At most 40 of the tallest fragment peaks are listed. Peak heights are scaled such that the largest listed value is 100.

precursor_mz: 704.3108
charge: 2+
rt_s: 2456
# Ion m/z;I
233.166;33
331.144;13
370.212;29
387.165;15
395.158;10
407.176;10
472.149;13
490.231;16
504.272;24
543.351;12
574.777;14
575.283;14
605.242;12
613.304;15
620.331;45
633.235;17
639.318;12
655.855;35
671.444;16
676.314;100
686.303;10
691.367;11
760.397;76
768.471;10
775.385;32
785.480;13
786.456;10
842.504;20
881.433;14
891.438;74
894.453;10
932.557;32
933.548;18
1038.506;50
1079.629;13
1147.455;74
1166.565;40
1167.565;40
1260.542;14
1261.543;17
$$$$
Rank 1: FLN[Ammonia-loss]DC[Carbamidomethyl]VGDEVEK (confidence 0.40); or other (confidence 0.60)
Neutral mass: 1406.607 Da
What each peak is: 504.272: y4 | 676.314: y6 | 775.385: y7 | 1147.455: y10 | 1260.542: y11 | 633.235: b5 | 233.166: a2 | 605.242: a5 | 472.149: internal-N[Ammonia-loss]DC[Carbamidomethyl]V | 1261.543: y11 13C

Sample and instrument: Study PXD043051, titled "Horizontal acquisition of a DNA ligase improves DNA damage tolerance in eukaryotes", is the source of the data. Sample from Adineta vaga. The proteins had been digested by trypsin. Run on timsTOF Pro.